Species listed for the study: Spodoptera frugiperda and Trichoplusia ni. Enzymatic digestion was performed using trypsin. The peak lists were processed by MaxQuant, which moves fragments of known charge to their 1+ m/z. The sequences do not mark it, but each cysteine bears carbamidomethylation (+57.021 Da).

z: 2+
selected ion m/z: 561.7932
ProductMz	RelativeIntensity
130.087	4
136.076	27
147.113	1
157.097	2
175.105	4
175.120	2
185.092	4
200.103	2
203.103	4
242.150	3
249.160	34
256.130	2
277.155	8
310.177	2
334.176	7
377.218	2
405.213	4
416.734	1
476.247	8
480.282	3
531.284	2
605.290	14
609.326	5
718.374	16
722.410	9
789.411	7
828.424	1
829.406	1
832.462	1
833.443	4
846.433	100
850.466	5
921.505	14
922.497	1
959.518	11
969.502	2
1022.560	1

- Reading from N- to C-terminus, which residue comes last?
  R = arginine.

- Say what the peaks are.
    175.120 y1
  476.247 y4
  605.290 y5
  789.411 y7
  846.433 y8
  959.518 y9
  277.155 b2
  334.176 b3
  405.213 b4
  718.374 b7
  828.424 y8-H2O
  829.406 y8-NH3
  249.160 a2
  377.218 a4
  242.150 internal-LGA
  136.076 immonium Y

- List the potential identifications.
  * YLGALEATER (confident, 99%)

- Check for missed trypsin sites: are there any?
  The peptide contains none.

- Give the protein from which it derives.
  Condensin complex subunit 3 isoform X1 (LOC118274883, A0A9R0DT66, Spodoptera frugiperda), residues 897 to 906; number of other genes with the same peptide: 1.